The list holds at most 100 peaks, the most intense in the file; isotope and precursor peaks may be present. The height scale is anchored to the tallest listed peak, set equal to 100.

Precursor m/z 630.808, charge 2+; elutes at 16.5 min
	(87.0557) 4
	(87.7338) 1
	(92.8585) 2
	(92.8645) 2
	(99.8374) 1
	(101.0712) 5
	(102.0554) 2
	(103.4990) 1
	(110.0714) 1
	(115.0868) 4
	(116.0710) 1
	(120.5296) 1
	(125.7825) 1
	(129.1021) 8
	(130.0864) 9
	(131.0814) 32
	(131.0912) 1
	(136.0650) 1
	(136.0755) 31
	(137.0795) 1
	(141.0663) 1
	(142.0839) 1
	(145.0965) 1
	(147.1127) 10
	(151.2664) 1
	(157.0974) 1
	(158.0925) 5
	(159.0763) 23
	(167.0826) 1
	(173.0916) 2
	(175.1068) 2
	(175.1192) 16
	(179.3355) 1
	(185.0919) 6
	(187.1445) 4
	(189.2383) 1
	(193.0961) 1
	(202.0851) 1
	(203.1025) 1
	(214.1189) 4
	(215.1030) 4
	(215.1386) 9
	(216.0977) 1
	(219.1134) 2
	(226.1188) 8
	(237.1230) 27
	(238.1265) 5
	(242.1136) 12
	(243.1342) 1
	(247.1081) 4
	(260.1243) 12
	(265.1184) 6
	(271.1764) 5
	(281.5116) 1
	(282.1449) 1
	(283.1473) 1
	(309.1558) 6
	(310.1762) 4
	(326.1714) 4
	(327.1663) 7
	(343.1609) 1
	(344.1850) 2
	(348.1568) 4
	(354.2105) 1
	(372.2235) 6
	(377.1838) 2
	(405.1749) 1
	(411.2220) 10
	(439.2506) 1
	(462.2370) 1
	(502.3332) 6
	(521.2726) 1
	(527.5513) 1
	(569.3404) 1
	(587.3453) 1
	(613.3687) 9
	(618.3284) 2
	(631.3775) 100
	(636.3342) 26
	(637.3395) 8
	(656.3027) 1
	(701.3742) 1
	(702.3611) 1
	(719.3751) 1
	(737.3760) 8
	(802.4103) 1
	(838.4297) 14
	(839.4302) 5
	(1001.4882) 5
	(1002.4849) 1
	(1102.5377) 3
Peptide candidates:
#1 SATYTTPQTYK, probability 0.99
Chemical formula: C56H85N13O20
Calculated mass: 1259.6034 Da
Cleavages seen: 8 of 10
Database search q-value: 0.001
Source protein: TonB-dependent receptor (LMG27198_07800, A0A9W6GRV6)
Residues: 302-312
Stretches of unproven order: S1-A2, P7-Q8
Peak assignments: 101.0712 Imm-Q | 129.1021 y(1)-H2O | 130.0864 y(1)-NH3 | 131.0814 a(2) | 131.0912 y(1)-NH3 M+1 | 136.0755 Imm-Y | 137.0795 Imm-Y M+1 | 141.0663 b(2)-H2O | 145.0965 int(AT-CO) | 147.1127 y(1) | 159.0763 b(2) | 173.0916 int(AT) | 175.1068 int(TT-CO) | 185.0919 int(TT-H2O) | 203.1025 int(TT) | 226.1188 int(PQ) | 237.1230 int(TY-CO) | 238.1265 int(TY-CO) M+1 | 242.1136 b(3)-H2O | 247.1081 int(TY-H2O) | 260.1243 b(3) | 265.1184 int(TY) | 309.1558 int(TPQ-H2O) | 310.1762 y(2) | 327.1663 int(TPQ) | 405.1749 b(4)-H2O | 411.2220 y(3) | 521.2726 y(4)-H2O | 618.3284 y(5)-H2O | 636.3342 y(5) | 637.3395 y(5) M+1 | 719.3751 y(6)-H2O | 737.3760 y(6) | 838.4297 y(7) | 839.4302 y(7) M+1 | 1001.4882 y(8) | 1002.4849 y(8) M+1 | 1102.5377 y(9)

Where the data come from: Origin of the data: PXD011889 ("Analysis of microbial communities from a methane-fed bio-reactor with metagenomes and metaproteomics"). Sample details: organism: bioreactor microbial community (Methylocystis, Pseudoxanthomonas, Meiothermus); treatment: methane with selenate as electron acceptor. Enzyme used for proteolysis: trypsin. Setup: Q Exactive Plus, HCD.